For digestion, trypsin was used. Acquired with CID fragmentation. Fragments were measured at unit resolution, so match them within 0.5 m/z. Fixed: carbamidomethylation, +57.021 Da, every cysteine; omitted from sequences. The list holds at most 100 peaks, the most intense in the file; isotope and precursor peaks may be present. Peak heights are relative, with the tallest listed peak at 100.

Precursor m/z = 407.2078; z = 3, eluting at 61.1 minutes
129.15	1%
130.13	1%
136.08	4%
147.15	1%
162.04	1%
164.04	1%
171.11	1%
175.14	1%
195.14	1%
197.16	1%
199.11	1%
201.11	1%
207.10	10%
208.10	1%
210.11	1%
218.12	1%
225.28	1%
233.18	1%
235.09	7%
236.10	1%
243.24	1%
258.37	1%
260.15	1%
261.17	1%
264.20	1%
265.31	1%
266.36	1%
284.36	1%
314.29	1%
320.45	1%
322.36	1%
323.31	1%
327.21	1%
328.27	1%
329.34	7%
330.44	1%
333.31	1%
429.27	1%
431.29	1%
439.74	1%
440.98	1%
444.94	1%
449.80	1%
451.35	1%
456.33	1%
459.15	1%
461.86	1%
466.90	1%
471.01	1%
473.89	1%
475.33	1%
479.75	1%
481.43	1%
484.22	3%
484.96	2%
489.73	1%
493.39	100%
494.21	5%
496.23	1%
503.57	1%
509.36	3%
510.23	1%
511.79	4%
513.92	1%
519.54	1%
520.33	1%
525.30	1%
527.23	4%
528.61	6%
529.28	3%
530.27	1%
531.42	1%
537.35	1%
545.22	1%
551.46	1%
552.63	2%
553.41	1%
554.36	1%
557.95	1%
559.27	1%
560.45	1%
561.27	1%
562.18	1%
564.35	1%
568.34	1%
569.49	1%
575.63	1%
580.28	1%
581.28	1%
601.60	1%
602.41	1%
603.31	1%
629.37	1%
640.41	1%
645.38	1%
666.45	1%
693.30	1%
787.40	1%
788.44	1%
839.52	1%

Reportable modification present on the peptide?
Modifications to report: none.

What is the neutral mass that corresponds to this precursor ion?
1218.602 Da, calculated as (m/z − 1.00728) × 3.

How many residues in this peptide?
Length: 11 residues.

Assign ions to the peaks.
207.10  a2
235.09  b2
329.34  y9^3
484.22  y9-18^2
493.39  y9^2
527.23  y5

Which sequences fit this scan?
YAPTFIADGHK (prob. 99%)

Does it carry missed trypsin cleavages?
Zero missed sites.